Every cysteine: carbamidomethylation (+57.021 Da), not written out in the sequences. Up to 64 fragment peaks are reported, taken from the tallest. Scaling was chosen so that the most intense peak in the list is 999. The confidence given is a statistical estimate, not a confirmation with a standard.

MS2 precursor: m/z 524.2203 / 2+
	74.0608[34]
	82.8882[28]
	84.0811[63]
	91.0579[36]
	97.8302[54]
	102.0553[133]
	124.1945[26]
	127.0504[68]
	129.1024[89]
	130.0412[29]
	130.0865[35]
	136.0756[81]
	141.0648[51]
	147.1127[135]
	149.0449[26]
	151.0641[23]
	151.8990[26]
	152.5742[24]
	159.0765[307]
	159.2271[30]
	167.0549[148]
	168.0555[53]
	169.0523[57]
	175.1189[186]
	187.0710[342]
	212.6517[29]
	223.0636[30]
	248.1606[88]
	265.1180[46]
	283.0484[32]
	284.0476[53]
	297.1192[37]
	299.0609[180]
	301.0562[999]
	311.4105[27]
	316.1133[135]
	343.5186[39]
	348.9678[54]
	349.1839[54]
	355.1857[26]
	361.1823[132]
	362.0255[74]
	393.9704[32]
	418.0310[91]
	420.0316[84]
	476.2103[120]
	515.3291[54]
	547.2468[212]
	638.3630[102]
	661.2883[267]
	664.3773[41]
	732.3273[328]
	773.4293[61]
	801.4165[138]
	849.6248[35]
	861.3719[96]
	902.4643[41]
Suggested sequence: DAEANADADR
Conf.: 0.99
Monoisotopic mass: 1046.4265 Da
Share of listed intensity explained: 39%
Bonds covered: 7 of 9
From protein: Chaperone protein DnaK (dnaK, A5FGL1)
Observed mass: 1046.426 Da
Residues the ladder does not order: D1-A2, A8-D9
Labelled peaks:
b(2) 187.0710
y(7) 732.3273
a(2) 159.0765
y(6) 661.2883
y(5) 547.2468
y(1) 175.1189
b(3) 316.1133
Imm-E 102.0553
y(3) 361.1823
y(4) 476.2103
y(8) 861.3719

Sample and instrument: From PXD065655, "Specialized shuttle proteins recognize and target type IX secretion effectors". The specimen is from Flavobacterium johnsoniae. Sample details: strain: CJ1827 (streptomycin-resistant derivative of ATCC 17061); material: cell lysate; medium: Casitone Yeast Extract (CYE); extract: anti-GFP co-immunoprecipitation after DSSO cross-linking. The peptides result from digestion with trypsin. Run on Q Exactive Plus. These are deconvoluted peaks, so an ion of higher charge, the precursor included, can appear at its 1+ m/z.